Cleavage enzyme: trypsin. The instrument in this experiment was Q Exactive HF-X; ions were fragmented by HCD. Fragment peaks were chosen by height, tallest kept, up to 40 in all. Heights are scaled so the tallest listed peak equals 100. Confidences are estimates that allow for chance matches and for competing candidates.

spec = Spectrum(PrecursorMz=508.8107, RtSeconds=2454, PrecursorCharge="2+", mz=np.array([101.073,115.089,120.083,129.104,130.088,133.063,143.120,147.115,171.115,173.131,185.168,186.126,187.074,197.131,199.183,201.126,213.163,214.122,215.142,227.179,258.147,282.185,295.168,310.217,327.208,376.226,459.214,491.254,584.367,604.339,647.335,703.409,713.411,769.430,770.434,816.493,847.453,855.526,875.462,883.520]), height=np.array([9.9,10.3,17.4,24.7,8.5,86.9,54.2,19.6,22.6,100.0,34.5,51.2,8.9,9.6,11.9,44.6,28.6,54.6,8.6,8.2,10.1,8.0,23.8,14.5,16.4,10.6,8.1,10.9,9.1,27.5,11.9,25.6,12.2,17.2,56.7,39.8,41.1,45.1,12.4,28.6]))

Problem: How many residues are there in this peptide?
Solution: It contains 9 residues.

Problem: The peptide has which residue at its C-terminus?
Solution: K, lysine.

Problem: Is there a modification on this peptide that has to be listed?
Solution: No, none to report.

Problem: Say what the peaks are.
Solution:
147.115,y_1+
376.226,y_3+
491.254,y_4+
604.339,y_5+
703.409,y_6+
816.493,y_7+
201.126,b_2+
129.104,y_1-H2O+
130.088,y_1-NH3+
258.147,y_2-NH3+
173.131,a_2+
101.073,imm(Q)

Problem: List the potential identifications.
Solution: TVIVLDTQK [99%]